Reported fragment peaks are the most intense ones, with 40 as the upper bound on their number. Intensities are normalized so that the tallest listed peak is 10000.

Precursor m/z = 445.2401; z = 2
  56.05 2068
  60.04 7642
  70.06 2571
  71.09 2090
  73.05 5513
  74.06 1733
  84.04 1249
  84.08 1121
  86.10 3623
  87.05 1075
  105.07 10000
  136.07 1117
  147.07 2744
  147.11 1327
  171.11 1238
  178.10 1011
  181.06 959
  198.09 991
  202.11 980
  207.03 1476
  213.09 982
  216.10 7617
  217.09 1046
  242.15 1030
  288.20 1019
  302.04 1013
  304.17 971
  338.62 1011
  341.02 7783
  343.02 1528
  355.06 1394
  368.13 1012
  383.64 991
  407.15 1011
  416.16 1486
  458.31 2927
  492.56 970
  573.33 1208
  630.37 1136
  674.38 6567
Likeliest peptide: SQTDGIIR
Confidence: almost certain, 98%
Modifications: none
Elemental formula: C36H64N12O14
Precursor mass error: -1.0 ppm
Matched intensity: 37%
Observed mass: 888.466 Da
Specificity: one end was not made by the enzyme
Stretches of unproven order: S1-Q2, G5-I6, I7-R8
Fragment annotation: 60.04 a1; 216.10 b2; 674.38 y6; 86.10 imm(L/I); 458.31 y4; 74.06 imm(T); 84.04 imm(Q-NH3); 573.33 y5; 288.20 y2; 198.09 b2-H2O

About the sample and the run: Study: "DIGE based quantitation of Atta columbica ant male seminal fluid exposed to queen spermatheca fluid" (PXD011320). enzyme=trypsin. The experiment used 6550 iFunnel Q-TOF LC/MS as its mass spectrometer.